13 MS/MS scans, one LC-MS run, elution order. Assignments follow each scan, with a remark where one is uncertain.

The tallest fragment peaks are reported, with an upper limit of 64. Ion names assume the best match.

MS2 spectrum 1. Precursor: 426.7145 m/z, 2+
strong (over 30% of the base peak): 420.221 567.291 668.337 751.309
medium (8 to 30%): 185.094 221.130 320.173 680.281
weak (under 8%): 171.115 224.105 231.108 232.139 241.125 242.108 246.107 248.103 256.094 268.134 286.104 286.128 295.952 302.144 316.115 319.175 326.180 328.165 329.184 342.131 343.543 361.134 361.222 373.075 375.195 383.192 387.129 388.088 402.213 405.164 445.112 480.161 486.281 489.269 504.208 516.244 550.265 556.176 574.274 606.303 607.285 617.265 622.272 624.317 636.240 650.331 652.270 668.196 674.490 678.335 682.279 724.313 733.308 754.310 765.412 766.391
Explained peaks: b(2) 185.094, y(2) 232.139, int(TSG) 246.107, b(3)-H2O 268.134, y(3)-NH3 302.144, y(3) 319.175, y(7) 2+ 383.192, y(4)-H2O 402.213, y(4) 420.221, b(5)-H2O 516.244, y(5)-NH3 550.265, y(5) 567.291, y(6)-H2O 650.331, y(6) 668.337
Interpretation: SPTFTSGR
Match probability: 0.99
Calculated mass: 851.4137 Da

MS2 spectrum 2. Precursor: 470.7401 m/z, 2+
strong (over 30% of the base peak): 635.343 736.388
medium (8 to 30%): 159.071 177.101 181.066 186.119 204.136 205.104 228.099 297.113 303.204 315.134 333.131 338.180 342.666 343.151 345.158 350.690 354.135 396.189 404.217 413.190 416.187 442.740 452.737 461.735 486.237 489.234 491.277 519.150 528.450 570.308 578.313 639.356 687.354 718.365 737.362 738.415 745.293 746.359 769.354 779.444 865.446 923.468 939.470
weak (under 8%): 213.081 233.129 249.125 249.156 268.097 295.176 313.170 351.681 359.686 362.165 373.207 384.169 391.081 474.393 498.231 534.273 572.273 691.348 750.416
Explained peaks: a(2) 177.101, y(2) 204.136, y(3) 303.204, b(4)-H2O 345.158, y(8)-H2O 2+ 359.686, y(4)-NH3 373.207, precursor-H2O 2+ 461.735, y(5) 491.277, y(6) 578.313, y(7) 635.343, y(8)-H2O 718.365, y(8) 736.388, b(8) 737.362, y(9)-H2O 865.446
Interpretation: GFTGSTSVGK
Match probability: 0.99
Calculated mass: 939.4662 Da; Protein's organism: Rattus norvegicus

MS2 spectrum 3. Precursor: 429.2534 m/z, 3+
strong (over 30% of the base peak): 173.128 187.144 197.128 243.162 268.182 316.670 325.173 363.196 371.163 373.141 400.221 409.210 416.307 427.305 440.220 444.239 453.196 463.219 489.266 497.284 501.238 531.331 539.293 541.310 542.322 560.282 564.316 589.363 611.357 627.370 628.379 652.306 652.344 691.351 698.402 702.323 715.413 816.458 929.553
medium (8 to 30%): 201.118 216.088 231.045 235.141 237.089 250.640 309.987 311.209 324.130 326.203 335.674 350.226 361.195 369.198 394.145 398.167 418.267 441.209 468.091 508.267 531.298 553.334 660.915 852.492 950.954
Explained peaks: y(7)-NH3 2+ 400.221, y(4) 531.331, b(6)-H2O 553.334, y(5)-NH3 611.357, y(5) 628.379, y(6) 715.413, y(7) 816.458, y(8) 929.553
Interpretation: AATILTSPDLRK
Match probability: 0.90
Calculated mass: 1284.7402 Da

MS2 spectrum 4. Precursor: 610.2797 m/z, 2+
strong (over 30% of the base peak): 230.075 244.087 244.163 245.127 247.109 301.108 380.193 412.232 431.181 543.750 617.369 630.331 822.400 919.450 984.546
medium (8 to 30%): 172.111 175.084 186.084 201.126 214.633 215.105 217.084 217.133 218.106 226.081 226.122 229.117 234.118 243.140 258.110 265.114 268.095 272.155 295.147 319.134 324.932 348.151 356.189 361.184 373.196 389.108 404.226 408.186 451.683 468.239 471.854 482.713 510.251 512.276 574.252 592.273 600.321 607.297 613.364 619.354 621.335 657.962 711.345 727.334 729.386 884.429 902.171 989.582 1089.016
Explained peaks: b(3) 230.075, b(4) 301.108, y(4) 512.276, y(6) 822.400, y(7) 919.450
Interpretation: DGGAPFYTTYK
Match probability: 0.60

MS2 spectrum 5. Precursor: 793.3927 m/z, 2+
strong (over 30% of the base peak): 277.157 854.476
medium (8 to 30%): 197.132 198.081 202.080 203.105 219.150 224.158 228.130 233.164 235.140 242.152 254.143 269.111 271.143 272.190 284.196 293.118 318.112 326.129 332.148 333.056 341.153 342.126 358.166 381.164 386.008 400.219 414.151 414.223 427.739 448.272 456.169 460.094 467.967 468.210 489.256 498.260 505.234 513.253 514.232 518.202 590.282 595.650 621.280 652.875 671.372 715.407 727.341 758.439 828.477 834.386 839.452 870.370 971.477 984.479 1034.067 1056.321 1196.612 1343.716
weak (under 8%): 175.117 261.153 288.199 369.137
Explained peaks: y(1) 175.117, b(2) 277.157, y(2) 288.199, y(8) 2+ 427.739, y(8) 854.476
Interpretation: IYNPEDPPGSEVLR
Match probability: 0.50

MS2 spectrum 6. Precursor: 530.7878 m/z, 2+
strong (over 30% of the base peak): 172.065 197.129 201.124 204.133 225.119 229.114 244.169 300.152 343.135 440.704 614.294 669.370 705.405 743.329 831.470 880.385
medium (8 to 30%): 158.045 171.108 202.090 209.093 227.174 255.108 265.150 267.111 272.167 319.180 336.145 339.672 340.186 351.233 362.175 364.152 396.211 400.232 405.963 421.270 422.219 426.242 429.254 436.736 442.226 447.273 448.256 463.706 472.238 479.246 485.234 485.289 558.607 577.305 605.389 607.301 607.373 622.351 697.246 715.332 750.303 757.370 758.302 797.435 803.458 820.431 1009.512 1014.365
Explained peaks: y(2) 204.133, b(3) 300.152, y(4) 448.256, y(5) 577.305
Interpretation: PTTLAEIMGK
Match probability: 0.30

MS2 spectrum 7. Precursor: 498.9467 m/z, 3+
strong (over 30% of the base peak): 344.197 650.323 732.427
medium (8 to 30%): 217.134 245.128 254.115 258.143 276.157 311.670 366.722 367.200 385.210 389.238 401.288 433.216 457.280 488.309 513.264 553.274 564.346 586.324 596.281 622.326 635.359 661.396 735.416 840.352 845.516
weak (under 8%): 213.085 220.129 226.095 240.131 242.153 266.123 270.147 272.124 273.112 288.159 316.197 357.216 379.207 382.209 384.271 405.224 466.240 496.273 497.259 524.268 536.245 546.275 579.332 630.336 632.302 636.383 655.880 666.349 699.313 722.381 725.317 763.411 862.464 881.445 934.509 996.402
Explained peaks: int(PF-CO) 217.134, int(PF) 245.128, b(3)-H2O 254.115, y(2)-H2O 258.143, int(QH) 266.123, b(3) 272.124, y(2) 276.157, int(PFV) 344.197, a(4) 357.216, y(6) 2+ 366.722, b(4)-H2O 367.200, int(IQH) 379.207, b(7) 2+ 382.209, b(4) 385.210, y(3) 389.238, int(IPFV) 457.280, int(SIQH) 466.240, y(4) 488.309, b(5) 513.264, int(PFVIE) 586.324, b(6) 650.323, y(11) 2+ 655.880, b(12)-NH3 2+ 666.349, y(6) 732.427, a(7) 735.416, b(7) 763.411, y(7) 845.516
Interpretation: PSSIQHIPFVIEK
Match probability: 0.99
Calculated mass: 1493.8242 Da; Protein's organism: Rattus norvegicus

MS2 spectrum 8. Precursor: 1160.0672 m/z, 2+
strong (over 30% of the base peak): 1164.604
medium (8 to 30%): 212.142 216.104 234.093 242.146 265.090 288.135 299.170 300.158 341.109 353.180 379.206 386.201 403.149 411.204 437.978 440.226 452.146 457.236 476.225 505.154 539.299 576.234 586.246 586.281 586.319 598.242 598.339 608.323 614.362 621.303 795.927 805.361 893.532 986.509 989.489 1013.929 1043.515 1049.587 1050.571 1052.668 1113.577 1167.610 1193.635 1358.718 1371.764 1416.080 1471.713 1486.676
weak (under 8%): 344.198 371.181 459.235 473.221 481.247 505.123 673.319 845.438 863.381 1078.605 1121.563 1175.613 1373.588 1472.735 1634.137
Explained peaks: b(4) 457.236, b(5) 586.281, y(8) 893.532, y(19)-H2O 2+ 1043.515, y(11) 1078.605, y(12) 1193.635, y(14) 1471.713
Interpretation: SQIQEYVDYN[Deamidated]GGAGVQHIALR
Match probability: 0.80

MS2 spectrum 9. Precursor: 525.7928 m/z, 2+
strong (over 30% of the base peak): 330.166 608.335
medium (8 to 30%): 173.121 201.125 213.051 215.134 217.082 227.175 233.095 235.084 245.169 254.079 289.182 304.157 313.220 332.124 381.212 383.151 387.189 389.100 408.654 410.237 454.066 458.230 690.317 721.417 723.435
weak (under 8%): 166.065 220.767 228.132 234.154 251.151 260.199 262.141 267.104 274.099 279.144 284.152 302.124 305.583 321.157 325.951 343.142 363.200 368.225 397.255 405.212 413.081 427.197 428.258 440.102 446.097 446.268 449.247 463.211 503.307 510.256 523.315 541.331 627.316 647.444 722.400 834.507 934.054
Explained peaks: b(2) 217.082, int(LGG) 228.132, b(3) 330.166, y(3)-H2O 363.200, y(3) 381.212, int(GLFS) 405.212, y(6) 608.335, y(7) 721.417, y(8) 834.507
Interpretation: TDLLGGLFSK
Match probability: 0.65

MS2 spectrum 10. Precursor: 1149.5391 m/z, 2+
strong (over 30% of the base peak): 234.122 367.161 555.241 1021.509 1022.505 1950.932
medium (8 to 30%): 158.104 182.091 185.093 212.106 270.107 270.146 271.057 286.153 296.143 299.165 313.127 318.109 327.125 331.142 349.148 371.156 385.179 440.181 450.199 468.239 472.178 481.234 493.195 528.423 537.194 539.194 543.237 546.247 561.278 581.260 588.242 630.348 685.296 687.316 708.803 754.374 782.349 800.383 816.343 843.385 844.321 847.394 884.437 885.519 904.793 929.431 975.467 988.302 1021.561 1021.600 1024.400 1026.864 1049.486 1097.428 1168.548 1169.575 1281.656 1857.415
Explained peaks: a(2) 234.122, int(PGD) 270.107, y(2)-H2O 286.153, b(3)-H2O 331.142, b(3) 349.148, int(PPGD) 367.161, int(PGDT) 371.156, int(PPGDTS) 555.241, b(8) 816.343, y(17) 2+ 975.467, y(8) 1021.509, y(10) 1281.656
Interpretation: NFSPPGDTSNLFPGTWYLER
Match probability: 0.60

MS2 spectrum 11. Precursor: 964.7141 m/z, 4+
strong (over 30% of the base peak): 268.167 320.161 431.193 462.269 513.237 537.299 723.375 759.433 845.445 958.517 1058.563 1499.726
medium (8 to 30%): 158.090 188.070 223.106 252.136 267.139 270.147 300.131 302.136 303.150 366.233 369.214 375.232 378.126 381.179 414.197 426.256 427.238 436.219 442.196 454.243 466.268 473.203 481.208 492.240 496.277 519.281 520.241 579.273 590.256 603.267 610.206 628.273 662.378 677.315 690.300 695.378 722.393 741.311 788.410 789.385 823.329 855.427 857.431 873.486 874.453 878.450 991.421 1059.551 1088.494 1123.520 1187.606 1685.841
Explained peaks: y(1)-NH3 158.090, int(PAT-H2O) 252.136, int(VPA) 268.167, int(PAT) 270.147, int(NAN) 300.131, int(ATE) 302.136, b(3) 320.161, int(VPAT) 369.214, y(3) 375.232, b(4)-H2O 431.193, int(PSQE) 442.196, int(PVAW) 454.243, y(4) 462.269, int(PATPV) 466.268, b(5) 520.241, b(6)-H2O 603.267, y(6) 662.378, b(7)-H2O 690.300, y(7) 759.433, y(8) 873.486, b(9)-H2O 991.421, y(10) 1058.563, y(11) 1187.606, y(14) 1499.726, y(15) 1685.841
Interpretation: FATEATSDWLNANNVPATPVAWPSQEGQNPSLSSIR
Match probability: 0.90
Calculated mass: 3854.8500 Da; Protein's organism: Rattus norvegicus

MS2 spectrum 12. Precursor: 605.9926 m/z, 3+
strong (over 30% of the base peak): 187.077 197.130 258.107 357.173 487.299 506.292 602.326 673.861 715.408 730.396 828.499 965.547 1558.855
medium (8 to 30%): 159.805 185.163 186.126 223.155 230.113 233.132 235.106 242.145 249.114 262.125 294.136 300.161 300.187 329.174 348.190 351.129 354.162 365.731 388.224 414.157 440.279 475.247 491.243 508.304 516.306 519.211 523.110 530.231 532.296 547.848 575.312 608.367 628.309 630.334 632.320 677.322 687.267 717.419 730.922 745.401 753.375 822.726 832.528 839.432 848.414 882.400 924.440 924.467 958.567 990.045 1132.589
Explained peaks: a(3) 230.113, int(SF) 235.106, b(3) 258.107, int(LSF) 348.190, b(4) 357.173, y(5) 487.299, y(6) 602.326, y(11) 2+ 630.334, y(12) 2+ 673.861, y(7) 715.408, y(13) 2+ 730.396, y(8) 828.499, y(9) 965.547, y(14) 1558.855
Interpretation: DAAVLSFFHILN[Deamidated]GAALR
Match probability: 0.99
Calculated mass: 1814.9679 Da; Protein's organism: Rattus norvegicus

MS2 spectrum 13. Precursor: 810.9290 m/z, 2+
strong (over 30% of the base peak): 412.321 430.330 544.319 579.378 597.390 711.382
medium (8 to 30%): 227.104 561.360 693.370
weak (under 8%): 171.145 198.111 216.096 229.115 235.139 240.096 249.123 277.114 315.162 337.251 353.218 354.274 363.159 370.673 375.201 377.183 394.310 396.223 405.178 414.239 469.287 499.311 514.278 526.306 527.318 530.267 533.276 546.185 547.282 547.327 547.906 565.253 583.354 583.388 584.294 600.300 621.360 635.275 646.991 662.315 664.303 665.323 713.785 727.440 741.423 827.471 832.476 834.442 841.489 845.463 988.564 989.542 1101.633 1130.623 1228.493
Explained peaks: y(2)-H2O 227.104, b(3)-H2O 396.223, b(3) 414.239, b(4) 527.318, b(6) 727.440, b(7) 841.489, b(8) 988.564, b(9) 1101.633
Interpretation: [Carbamyl]-LKEIVTNFLAGFEP
Match probability: 0.40

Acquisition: The sample originates from Rattus norvegicus. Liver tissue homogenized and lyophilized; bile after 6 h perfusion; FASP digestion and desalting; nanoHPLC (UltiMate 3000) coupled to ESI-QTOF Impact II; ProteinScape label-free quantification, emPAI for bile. Sample conditions: strain: Sprague-Dawley; material: liver tissue. Proteins were proteolysed with trypsin. Mass spectrometer: impact II.